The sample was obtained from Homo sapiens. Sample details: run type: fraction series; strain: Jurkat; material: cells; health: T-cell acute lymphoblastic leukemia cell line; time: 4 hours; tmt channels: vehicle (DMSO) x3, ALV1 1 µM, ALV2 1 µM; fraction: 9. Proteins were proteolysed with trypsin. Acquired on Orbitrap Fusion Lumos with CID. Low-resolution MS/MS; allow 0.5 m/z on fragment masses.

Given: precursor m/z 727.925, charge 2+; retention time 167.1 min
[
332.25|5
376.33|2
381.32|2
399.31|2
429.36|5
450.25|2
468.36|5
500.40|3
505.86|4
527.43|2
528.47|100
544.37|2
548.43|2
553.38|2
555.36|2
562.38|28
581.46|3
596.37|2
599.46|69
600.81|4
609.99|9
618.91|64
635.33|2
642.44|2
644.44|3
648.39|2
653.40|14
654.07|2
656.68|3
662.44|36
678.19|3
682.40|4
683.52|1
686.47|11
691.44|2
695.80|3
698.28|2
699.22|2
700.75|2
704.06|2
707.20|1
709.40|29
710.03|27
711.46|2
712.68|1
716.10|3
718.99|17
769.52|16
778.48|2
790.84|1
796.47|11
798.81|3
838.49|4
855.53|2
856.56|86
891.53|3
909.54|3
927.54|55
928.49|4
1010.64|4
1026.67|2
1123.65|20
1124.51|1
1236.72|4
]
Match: (tmt)-AQVPGSSPGLLSL
Match probability: 99%
Chemical formula: C62[13C]4H112N15[15N]O20 | Monoisotopic mass: 1453.8343 Da | Matched intensity: 58% | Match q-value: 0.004 | Protein match: THO complex subunit 6 (THOC6, Q86W42) | Observed mass: 1453.835 Da | Residues whose order the peaks leave open: A1-Q2, P4-G5, P8-G9, S12-L13
Peak annotations: 332.25 = y3 | 599.46 = y6 | 686.47 = y7 | 927.54 = y10 | 429.36 = b2 | 528.47 = b3 | 682.40 = b5 | 769.52 = b6 | 856.56 = b7 | 1010.64 = b9 | 1123.65 = b10 | 1236.72 = b11 | 581.46 = y6-H2O | 909.54 = y10-H2O | 838.49 = b7-H2O | 500.40 = a3 | 718.99 = prec-H2O 2+ | 683.52 = b5 M+1 | 928.49 = y10 M+1 | 1124.51 = b10 M+1